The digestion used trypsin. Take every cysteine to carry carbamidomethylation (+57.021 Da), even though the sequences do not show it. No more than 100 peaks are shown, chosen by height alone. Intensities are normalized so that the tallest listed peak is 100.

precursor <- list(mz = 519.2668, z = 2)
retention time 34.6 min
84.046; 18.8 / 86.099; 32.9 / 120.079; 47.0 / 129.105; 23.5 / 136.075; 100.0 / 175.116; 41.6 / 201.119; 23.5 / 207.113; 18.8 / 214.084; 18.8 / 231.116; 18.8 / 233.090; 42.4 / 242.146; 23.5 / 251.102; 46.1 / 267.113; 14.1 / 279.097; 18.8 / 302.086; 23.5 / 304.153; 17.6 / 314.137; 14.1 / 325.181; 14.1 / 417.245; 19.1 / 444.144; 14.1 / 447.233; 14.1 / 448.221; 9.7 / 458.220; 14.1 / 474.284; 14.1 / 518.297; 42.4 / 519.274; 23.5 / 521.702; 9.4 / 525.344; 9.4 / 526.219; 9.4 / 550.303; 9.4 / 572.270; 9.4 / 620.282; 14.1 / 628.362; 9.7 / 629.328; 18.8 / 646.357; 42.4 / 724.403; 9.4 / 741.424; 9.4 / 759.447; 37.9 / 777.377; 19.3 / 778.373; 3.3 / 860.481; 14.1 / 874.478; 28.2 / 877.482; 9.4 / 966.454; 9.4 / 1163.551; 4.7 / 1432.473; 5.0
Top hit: YDIQTLER - firm
Modifications: none
Molecular formula: C45H72N12O16
Calculated monoisotopic mass: 1036.5189 Da
Matched intensity: 48%
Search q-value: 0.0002
Residues the ladder does not order: Q4-T5
Assignments: 136.075 is Y immonium, 251.102 is a2, 646.357 is y5, 175.116 is y1, 759.447 is y6, 86.099 is L/I immonium, 874.478 is y7, 242.146 is internal IQ, 417.245 is y3, 84.046 is E-H2O immonium, 279.097 is b2, 629.328 is y5-NH3, 304.153 is y2, 458.220 is internal DIQT, 628.362 is y5-H2O, 741.424 is y6-H2O